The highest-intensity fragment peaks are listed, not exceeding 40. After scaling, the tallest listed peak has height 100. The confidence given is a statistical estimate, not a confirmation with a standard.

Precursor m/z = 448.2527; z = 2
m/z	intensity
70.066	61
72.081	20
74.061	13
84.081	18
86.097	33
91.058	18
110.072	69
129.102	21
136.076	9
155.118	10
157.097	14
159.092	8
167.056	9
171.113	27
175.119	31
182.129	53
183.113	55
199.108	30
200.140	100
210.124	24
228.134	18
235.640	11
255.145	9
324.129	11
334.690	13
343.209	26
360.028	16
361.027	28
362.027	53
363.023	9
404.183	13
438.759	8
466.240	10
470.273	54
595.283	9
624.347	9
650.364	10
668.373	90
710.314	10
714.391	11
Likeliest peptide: QVPTPTPR
Posterior probability: 99%
Mods: none; Molecular formula: C39H66N12O12; Theoretical neutral mass: 894.4923 Da; Precursor error: -1.6 ppm; Explained intensity: 49%; Bond coverage: 3 of 7; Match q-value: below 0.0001; Organism: Frankia alni; Neutral mass: 894.491 Da; Residues whose order the peaks leave open: Q1-V2, P3-T4, P5-P7
Matched peaks: 200.14 a2; 668.37 y6; 70.07 imm(P); 470.27 y4; 175.12 y1; 199.11 int PT; 171.11 int PT-CO; 210.12 b2-H2O; 72.08 imm(V); 228.13 b2; 334.69 y6(2+); 74.06 imm(T); 235.64 y4(2+); 650.36 y6-H2O; 255.15 y2-NH3

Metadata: Taxonomy: Frankia alni ACN14a. Recorded for this sample: strain: ACN14a. Digestion enzyme: trypsin. Instrument used: Q Exactive.